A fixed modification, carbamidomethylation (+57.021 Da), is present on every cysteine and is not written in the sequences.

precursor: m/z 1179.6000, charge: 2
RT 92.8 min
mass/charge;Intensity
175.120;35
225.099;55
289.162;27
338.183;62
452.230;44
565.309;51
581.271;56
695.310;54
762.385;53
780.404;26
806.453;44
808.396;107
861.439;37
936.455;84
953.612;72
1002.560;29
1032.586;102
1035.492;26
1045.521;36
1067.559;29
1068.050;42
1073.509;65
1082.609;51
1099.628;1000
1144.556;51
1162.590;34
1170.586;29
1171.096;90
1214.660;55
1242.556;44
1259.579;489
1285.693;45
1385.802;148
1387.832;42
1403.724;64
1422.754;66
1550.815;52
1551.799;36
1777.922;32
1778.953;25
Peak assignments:
y1 175.120
y2 289.162
y3 452.230
y4 565.309
y6 806.453
y9 1099.628
y10 1214.660
y11 1285.693
y12 1422.754
y13 1550.815
y15 1777.922
y18++ 1067.559
b2 225.099
b3 338.183
b5 581.271
b6 695.310
b7 808.396
b8 936.455
b9 1073.509
b10 1144.556
b11 1259.579
y9-NH3 1082.609
b11-NH3 1242.556
a7 780.404
a9 1045.521
prec-H2O++ 1170.586
prec-NH3++ 1171.096
Match: SHLQDNIQHADPPVQILYNR, secure
Mods: none | Chemical formula: C103H160N32O32 | Theoretical neutral mass: 2357.1876 Da | Error: -0.9 ppm | Precursor neutral mass: 2357.185 Da

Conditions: Source species: Homo sapiens. For these spectra the fragmentation method was HCD.